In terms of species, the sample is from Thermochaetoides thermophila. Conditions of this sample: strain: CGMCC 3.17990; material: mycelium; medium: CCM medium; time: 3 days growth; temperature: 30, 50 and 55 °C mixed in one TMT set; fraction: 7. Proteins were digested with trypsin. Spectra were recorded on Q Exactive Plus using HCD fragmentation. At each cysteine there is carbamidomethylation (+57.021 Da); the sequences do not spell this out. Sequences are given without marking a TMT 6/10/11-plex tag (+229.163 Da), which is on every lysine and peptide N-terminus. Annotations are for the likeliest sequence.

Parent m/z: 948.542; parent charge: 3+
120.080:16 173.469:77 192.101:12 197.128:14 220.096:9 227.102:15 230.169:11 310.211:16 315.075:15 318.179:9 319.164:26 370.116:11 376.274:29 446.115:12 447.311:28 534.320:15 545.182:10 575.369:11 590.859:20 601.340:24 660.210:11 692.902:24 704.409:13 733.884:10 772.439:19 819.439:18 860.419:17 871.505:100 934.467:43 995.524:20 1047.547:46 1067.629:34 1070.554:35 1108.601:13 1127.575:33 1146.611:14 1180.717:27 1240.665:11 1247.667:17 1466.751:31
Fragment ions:
* 376.274 = y1 +K
* 447.311 = y2 +A
* 575.369 = y3 +Q
* 704.409 = y4 +E
* 819.439 = y5 +D
* 934.467 = y6 +N[Deamidated]
* 1047.547 = y7 +L
* 1146.611 = y8 +V
* 1247.667 = y9 +T
* 772.439 = b6
* 871.505 = b7 +V
* 1067.629 = b9 +PV
* 1180.717 = b10 +I
* 197.128 = VP internal
* 310.211 = PVI internal
* 318.179 = IFG internal
* 120.080 = immonium F
* 230.169 = cleaved tag
Peptide call: VGLDTGVPVIFGVLTVLN[Deamidated]DEQAK [0.99]
Formula: C124[13C]8H217N27[15N]2O39
Matched intensity: 51%
Bonds covered: 13 of 22
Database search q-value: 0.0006
Residues the ladder does not order: V1-G6, P8-V9, F11-L14